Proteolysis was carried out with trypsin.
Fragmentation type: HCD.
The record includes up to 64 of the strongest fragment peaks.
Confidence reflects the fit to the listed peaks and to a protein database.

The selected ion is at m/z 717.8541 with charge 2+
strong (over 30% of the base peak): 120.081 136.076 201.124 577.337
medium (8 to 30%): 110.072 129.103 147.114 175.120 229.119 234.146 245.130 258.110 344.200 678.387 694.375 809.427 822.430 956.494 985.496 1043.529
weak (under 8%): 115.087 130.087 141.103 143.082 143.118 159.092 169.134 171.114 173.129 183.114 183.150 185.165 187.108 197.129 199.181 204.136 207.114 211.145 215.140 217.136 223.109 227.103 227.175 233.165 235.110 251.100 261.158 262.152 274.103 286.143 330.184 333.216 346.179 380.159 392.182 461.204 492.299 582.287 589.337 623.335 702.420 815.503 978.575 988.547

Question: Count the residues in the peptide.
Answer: Number of residues: 12.

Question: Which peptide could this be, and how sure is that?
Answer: DLYSFMTPFVSK
P(correct): 0.99
Other contenders: none

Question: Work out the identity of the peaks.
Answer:
  147.114 y1
  234.146 y2
  333.216 y3
  577.337 y5
  678.387 y6
  809.427 y7
  956.494 y8
  1043.529 y9
  229.119 b2
  392.182 b3
  129.103 y1-H2O
  130.087 y1-NH3
  461.204 b4-H2O
  201.124 a2
  187.108 internal VS
  207.114 internal SF-CO
  217.136 internal PF-CO
  235.110 internal SF
  245.130 internal PF
  344.200 internal PFV
  346.179 internal TPF
  120.081 imm. F
  136.076 imm. Y

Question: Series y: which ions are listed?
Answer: y1, y2, y3, y5, y6, y7, y8 and y9.